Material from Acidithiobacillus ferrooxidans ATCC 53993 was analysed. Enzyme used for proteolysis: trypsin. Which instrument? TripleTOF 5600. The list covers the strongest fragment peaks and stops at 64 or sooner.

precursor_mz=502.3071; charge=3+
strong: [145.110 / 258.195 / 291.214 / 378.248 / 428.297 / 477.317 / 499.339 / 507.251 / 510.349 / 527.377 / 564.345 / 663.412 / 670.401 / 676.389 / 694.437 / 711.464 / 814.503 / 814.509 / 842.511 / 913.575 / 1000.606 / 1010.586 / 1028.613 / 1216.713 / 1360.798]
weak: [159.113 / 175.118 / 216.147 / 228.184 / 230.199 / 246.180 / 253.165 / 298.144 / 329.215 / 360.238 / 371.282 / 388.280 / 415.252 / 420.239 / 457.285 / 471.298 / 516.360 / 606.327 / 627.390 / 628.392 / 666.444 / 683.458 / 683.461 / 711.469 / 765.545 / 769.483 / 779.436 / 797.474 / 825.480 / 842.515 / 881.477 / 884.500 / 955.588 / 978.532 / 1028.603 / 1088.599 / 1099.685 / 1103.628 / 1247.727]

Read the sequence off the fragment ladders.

Precursor record: m/z 502.3071 | charge 3+ | neutral mass 1503.899 Da.

y ladder, read from the C-terminal end, beginning with water plus a proton (19.018):
y1 291.214: +272.196 = K(+144.10)
y2 378.248: +87.034 = S
y3 477.317: +99.069 = V
y4 564.345: +87.028 = S
y5 663.412: +99.067 = V
y7 881.477: +218.065 = tentatively A + M(+15.99), or M + S, order unknown
y8 978.532: +97.055 = P
y10 1247.727: +269.195 = tentatively L/I + R, order unknown
Taking the last y ion from MH+ leaves 257.18 = L/I with the terminal +144.10

From a start of one proton (1.007), the b ions read from the N-terminal end:
b1 258.195: +257.188 = L/I with the terminal +144.10
b2 371.282: +113.087 = L/I
b3 527.377: +156.095 = R
b5 711.464: +184.087 = tentatively P + S, order unknown
b6 842.511: +131.047 = M
b(n) 1028.603: +186.092 = tentatively W, or S + V, order unknown
From the final b ion to the whole peptide (MH+ minus water): 458.29 = tentatively K(+144.10) + W, order unknown

Across the two ladders, b 711.464 to the complement of y 881.477: 87.03 = S

Peptide: (itraq4)-LLRPSMVSVSK(itraq4) | calculated mass: 1503.905 Da. The mass differences alone cannot distinguish L from I.

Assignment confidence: 0.99
Identified fragments: 145.110 is tag ion, 230.199 is a(1), 258.195 is b(1), 291.214 is y(1), 360.238 is y(2)-H2O, 371.282 is b(2), 378.248 is y(2), 471.298 is b(7)(2+), 477.317 is y(3), 510.349 is b(3)-NH3, 527.377 is b(3), 564.345 is y(4), 663.412 is y(5), 694.437 is b(5)-NH3, 711.464 is b(5), 814.509 is a(6), 825.480 is b(6)-NH3, 842.511 is b(6), 881.477 is y(7), 978.532 is y(8), 1000.606 is a(8), 1010.586 is b(8)-H2O, 1028.603 is b(8), 1247.727 is y(10)